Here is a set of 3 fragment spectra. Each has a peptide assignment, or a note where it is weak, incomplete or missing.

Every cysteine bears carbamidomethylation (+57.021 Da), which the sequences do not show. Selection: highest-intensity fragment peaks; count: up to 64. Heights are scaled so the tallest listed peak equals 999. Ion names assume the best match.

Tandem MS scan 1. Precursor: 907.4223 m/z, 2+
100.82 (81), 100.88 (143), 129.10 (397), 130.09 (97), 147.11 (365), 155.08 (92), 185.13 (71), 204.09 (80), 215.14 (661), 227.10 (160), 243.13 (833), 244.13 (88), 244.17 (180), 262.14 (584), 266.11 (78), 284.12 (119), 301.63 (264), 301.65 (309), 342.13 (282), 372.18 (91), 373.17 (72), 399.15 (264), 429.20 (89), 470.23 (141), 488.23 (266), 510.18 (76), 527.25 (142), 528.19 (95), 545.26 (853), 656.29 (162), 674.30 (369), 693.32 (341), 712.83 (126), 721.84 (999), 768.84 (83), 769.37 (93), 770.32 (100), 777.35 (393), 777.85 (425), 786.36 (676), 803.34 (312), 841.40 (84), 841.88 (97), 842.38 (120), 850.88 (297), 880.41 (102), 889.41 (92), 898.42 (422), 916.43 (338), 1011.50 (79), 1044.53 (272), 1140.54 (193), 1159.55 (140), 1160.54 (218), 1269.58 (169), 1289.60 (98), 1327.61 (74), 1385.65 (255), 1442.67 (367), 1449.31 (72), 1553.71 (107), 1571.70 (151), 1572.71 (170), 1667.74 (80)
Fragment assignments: 147.11 (y1) | 488.23 (y4) | 545.26 (y5) | 674.30 (y6) | 803.34 (y7) | 916.43 (y8) | 1044.53 (y9) | 1385.65 (y12) | 693.32 (y12²⁺) | 1442.67 (y13) | 721.84 (y13²⁺) | 1571.70 (y14) | 786.36 (y14²⁺) | 850.88 (y15²⁺) | 243.13 (b2) | 372.18 (b3) | 429.20 (b4) | 770.32 (b7) | 898.42 (b8) | 1011.50 (b9) | 1140.54 (b10) | 1269.58 (b11) | 1667.74 (b15) | 129.10 (y1-H2O) | 130.09 (y1-NH3) | 373.17 (y3-H2O) | 470.23 (y4-H2O) | 527.25 (y5-H2O) | 656.29 (y6-H2O) | 712.83 (y13-H2O²⁺) | 1553.71 (y14-H2O) | 777.35 (y14-H2O²⁺) | 841.88 (y15-H2O²⁺) | 880.41 (b8-H2O) | 215.14 (a2) | 155.08 (int GP) | 266.11 (int EGP-H2O) | 284.12 (int EGP) | 342.13 (int PDE) | 399.15 (int EGPD) | 777.85 (y14-H2O²⁺ 13C) | 842.38 (y15-H2O²⁺ 13C) | 1572.71 (y14 13C)
Possible peptides:
1. LEEGPDEKLEEGPDEK 0.55
2. LEEGPDEKLEEGPEDK 0.45
Precursor neutral mass: 1812.830 Da

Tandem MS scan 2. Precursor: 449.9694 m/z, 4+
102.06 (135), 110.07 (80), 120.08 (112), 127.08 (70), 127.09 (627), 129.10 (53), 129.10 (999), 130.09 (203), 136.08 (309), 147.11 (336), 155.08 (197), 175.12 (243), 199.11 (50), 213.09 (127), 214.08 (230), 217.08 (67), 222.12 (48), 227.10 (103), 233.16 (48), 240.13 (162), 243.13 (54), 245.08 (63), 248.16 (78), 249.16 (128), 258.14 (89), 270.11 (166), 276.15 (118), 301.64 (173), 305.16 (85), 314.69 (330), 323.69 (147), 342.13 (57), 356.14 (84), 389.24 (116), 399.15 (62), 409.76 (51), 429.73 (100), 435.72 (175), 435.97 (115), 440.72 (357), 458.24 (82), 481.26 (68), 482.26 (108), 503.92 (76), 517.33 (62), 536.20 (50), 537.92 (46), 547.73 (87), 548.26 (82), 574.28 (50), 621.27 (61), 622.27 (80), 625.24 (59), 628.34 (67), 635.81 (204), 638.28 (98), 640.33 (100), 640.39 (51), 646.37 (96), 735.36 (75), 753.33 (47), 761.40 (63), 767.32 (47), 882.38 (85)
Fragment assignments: 147.11 (y1) | 276.15 (y2) | 389.24 (y3) | 517.33 (y4) | 646.37 (y5) | 323.69 (y5²⁺) | 761.40 (y6) | 429.73 (y7²⁺) | 458.24 (y8²⁺) | 635.81 (y11²⁺) | 548.26 (y14³⁺) | 435.72 (y15⁴⁺) | 155.08 (b2) | 270.11 (b3) | 399.15 (b4) | 882.38 (b8) | 129.10 (y1-H2O) | 130.09 (y1-NH3) | 258.14 (y2-H2O) | 314.69 (y5-H2O²⁺) | 127.09 (a2) | 342.13 (int PDE) | 356.14 (int PEE) | 625.24 (int PEEGPD) | 102.06 (immonium E) | 435.97 (y15⁴⁺ 13C)
Possible peptides:
1. GPDEKPEEGPDEKLEK 0.99
Share of listed intensity explained: 56% | Precursor neutral mass: 1795.848 Da

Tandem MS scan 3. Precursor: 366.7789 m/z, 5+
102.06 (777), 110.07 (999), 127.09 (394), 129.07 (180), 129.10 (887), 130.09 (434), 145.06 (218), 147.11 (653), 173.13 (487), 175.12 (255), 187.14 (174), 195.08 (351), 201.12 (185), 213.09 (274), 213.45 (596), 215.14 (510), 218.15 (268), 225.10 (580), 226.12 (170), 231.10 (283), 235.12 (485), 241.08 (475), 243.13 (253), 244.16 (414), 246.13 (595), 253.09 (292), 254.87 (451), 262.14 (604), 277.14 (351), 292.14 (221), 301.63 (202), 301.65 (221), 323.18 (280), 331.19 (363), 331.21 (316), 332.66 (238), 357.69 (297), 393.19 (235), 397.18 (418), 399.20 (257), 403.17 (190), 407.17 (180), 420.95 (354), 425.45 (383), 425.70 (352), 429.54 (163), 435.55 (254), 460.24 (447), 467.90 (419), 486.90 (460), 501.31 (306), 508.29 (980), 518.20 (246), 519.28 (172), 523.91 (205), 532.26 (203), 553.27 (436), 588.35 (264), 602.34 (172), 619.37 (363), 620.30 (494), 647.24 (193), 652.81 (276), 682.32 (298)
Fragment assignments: 147.11 (y1) | 262.14 (y2) | 399.20 (y3) | 553.27 (y5) | 277.14 (y5²⁺) | 682.32 (y6) | 652.81 (y11²⁺) | 435.55 (y11³⁺) | 467.90 (y12³⁺) | 486.90 (y13³⁺) | 243.13 (b2) | 129.10 (y1-H2O) | 130.09 (y1-NH3) | 332.66 (y6-H2O²⁺) | 397.18 (y7-H2O²⁺) | 215.14 (a2) | 292.14 (int GPH) | 407.17 (int GPHD) | 102.06 (immonium E) | 110.07 (immonium H)
Possible peptides:
1. LEEGPHDKLEEGPHDK 0.99
Share of listed intensity explained: 38% | Precursor neutral mass: 1828.858 Da

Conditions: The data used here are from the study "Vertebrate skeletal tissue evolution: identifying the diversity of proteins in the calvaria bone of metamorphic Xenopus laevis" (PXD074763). Biological source: Xenopus laevis. Experimental condition: material: calvaria bone (frontoparietal); time: stage NF60 (metamorphic tadpole). Digestion enzyme: trypsin. For these measurements the instrument was Q Exactive HF-X and fragmentation was done by HCD.